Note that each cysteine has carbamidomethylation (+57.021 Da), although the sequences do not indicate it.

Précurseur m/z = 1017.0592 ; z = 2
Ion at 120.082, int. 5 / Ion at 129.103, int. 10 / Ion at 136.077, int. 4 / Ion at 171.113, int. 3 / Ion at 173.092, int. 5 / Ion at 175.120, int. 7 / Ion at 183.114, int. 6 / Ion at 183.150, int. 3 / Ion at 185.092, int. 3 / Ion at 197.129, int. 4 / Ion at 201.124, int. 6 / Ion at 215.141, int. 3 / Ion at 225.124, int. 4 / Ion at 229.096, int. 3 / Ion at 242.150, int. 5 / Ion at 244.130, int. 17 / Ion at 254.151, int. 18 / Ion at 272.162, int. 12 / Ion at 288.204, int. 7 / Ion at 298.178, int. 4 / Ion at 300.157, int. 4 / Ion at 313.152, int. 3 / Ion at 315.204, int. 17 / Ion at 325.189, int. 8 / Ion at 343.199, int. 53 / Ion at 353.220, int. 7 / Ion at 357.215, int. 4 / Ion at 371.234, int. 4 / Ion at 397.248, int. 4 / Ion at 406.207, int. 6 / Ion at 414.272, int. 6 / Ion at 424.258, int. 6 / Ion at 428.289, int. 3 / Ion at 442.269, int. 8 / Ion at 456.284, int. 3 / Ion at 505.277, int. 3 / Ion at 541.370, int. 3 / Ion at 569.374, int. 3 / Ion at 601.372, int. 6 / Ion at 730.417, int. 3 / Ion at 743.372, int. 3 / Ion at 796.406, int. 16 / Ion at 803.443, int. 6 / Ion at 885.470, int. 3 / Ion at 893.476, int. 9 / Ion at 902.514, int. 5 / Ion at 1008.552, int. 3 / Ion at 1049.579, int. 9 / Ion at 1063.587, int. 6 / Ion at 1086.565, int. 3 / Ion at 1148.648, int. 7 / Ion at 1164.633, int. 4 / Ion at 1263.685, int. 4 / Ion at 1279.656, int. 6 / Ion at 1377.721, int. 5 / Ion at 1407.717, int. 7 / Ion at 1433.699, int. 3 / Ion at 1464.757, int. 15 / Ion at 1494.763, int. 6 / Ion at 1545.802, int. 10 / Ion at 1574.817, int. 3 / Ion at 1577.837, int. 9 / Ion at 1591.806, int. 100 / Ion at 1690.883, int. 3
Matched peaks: y1 at 175.120; y4 at 406.207; y5 at 505.277; y8 at 803.443; y9 at 902.514; y10 at 1049.579; y11 at 1148.648; y12 at 1263.685; y13 at 1377.721; y14 at 1464.757; y15 at 1577.837; b3 at 357.215; b4 at 456.284; b5 at 569.374; b8 at 885.470; a4 at 428.289; a5 at 541.370; parent-NH3(2+) at 1008.552; immonium F at 120.082
Rank 1: KLDVLSNDVFVNALVSSGR (near certain)
Precursor mass error: +4.2 ppm; Explained intensity: 20%; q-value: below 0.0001; Precursor neutral mass: 2032.104 Da; Stretches of unproven order: K1-D3, N12-L14, S16-G18

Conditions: Taxon: Arabidopsis thaliana. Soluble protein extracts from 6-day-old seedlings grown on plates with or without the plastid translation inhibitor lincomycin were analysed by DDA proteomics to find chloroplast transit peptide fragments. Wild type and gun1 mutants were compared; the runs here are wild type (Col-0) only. Sample conditions: strain: Col-0; genotype: wild type; material: seedlings (cotyledons); treatment: none (no lincomycin); time: 6 days after sowing; extract: soluble protein fraction. The proteins underwent trypsin digestion. Instrument | Q Exactive.